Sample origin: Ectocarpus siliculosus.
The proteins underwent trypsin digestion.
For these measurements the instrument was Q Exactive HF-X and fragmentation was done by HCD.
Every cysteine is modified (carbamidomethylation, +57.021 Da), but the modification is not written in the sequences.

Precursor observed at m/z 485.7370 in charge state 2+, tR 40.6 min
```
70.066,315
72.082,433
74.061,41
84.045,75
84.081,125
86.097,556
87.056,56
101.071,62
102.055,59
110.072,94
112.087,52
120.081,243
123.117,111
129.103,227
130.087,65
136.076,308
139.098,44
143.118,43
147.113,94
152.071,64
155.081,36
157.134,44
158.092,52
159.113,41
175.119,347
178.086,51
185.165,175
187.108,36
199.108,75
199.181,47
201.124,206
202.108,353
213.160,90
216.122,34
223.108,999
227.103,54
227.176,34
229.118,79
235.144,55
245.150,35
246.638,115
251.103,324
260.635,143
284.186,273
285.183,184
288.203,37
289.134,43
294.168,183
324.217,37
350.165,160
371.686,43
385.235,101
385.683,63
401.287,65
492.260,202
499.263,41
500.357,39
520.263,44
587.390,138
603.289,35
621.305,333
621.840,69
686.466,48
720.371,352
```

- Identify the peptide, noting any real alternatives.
  SYVESVMR
Assignment confidence: firm, 99%
Could also be: n/a

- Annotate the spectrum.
  - y1, 175.12
- y4, 492.26
- y5, 621.31
- y6, 720.37
- b2, 251.10
- y1-NH3, 158.09
- y2-NH3, 289.13
- y5-H2O, 603.29
- a2, 223.11
- internal SV-CO, 159.11
- internal SV, 187.11
- internal VE-CO, 201.12
- internal VE, 229.12
- immonium V, 72.08
- immonium E-H2O, 84.05
- immonium E, 102.06
- immonium R-NH3, 112.09
- immonium Y, 136.08

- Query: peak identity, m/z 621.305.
  The peak at m/z 621.305 is the ion y5, which here means the last 5 residues (ESVMR), charge 1+.

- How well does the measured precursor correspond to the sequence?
  The m/z should be 485.7368 in theory, so the error is +0.5 ppm.